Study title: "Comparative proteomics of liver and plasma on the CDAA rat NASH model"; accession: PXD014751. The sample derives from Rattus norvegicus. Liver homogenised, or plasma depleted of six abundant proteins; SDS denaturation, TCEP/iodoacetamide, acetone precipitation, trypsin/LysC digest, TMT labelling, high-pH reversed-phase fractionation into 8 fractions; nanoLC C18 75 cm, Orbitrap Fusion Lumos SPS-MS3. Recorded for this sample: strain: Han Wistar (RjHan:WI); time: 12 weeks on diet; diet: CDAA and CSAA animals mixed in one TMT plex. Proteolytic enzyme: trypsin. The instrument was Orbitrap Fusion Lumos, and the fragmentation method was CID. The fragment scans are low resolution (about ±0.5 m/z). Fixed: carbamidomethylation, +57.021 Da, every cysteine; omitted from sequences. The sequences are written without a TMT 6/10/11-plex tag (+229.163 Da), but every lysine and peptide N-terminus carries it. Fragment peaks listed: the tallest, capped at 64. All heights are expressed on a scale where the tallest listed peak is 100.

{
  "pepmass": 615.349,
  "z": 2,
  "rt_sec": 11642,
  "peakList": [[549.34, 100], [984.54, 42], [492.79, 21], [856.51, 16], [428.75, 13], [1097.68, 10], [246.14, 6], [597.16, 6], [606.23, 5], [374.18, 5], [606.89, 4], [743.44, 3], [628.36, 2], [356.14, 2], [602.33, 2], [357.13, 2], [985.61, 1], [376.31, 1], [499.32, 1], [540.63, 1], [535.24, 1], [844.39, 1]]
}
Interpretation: GVLEDIQLN
Confidence: 99%
Alternatives: none found
Formula: C51[13C]4H93N12[15N]O18; Bond coverage: 7 of 8; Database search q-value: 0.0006; Precursor neutral mass: 1228.683 Da; Specificity: one end was not made by the enzyme; Stretches of unproven order: G1-V2
Assignments: 984.54 = b7+ | 856.51 = b6+ | 1097.68 = b8+ | 246.14 = y2+ | 606.23 = precursor-H2O++ | 374.18 = y3+ | 743.44 = b5+ | 628.36 = b4+ | 356.14 = y3-H2O+ | 602.33 = y5+ | 985.61 = b7+ 13C | 499.32 = b3+ | 844.39 = y7+